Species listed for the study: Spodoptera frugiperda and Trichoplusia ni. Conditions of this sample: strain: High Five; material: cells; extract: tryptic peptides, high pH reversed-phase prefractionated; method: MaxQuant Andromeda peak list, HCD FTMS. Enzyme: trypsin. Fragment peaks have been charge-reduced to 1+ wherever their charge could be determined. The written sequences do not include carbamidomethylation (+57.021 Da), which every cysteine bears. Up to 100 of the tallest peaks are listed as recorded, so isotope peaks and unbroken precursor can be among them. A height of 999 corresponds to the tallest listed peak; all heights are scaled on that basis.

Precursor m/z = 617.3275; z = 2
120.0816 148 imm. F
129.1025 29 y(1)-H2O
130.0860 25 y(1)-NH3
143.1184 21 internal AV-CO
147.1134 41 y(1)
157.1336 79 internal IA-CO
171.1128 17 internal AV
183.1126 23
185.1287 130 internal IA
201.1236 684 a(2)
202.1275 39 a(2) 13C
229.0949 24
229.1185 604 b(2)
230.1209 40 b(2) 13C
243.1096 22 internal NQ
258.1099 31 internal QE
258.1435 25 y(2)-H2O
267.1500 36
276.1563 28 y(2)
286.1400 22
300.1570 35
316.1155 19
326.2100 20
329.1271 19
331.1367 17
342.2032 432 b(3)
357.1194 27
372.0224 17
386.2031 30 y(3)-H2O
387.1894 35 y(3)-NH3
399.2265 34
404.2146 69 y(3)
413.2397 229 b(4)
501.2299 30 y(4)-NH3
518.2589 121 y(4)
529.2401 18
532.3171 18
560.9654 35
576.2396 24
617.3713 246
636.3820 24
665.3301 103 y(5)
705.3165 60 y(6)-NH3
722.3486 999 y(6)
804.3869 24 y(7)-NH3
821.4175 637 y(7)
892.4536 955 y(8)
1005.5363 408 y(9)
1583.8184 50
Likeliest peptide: DIIAVGFNQEK, very strong
Formula: C55H88N14O18; Precursor error: +0.3 ppm; Explained intensity: 90%; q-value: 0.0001